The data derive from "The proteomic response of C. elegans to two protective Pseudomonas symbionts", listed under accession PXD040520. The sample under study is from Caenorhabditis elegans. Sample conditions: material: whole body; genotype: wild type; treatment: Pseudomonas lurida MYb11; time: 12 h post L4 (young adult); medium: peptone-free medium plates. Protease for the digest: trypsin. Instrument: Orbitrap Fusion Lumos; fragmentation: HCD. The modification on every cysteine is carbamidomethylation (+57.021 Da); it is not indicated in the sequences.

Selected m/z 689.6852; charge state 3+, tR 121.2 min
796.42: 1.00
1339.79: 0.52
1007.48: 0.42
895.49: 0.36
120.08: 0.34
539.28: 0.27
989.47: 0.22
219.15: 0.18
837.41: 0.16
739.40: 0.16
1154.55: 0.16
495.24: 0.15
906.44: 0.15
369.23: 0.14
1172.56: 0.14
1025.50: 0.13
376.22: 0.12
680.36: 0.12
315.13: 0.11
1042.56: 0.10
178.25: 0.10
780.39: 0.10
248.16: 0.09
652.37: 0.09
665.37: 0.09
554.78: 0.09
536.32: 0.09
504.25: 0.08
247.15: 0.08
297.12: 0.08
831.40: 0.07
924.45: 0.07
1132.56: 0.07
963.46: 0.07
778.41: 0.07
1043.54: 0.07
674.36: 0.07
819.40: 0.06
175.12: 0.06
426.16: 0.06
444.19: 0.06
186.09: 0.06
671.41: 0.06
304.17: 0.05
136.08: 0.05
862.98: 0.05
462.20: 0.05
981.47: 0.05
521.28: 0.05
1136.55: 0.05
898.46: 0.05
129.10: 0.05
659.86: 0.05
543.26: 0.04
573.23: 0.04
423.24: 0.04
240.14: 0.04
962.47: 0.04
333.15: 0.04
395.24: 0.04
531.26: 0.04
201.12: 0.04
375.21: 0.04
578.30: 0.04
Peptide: ATLHLEDGSTFVGSIYGATK
Estimated confidence: 99%
Mods: none
Mass error: +0.8 ppm
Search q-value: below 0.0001
Species: Caenorhabditis elegans
Order not shown by the fragments: A1-H4, G17-A18, T19-K20
Annotated peaks: 248.16 y2, 376.22 y4, 539.28 y5, 652.37 y6, 739.40 y7, 796.42 y8, 895.49 y9, 1042.56 y10, 423.24 b4, 536.32 b5, 665.37 b6, 780.39 b7, 837.41 b8, 924.45 b9, 1025.50 b10, 1172.56 b11, 129.10 y1-H2O, 521.28 y5-H2O, 778.41 y8-H2O, 819.40 b8-H2O, 906.44 b9-H2O, 1007.48 b10-H2O, 504.25 b10-H2O++, 1154.55 b11-H2O, 201.12 SI internal, 219.15 FV-CO internal, 247.15 FV internal, 304.17 FVG internal, 120.08 F immonium, 136.08 Y immonium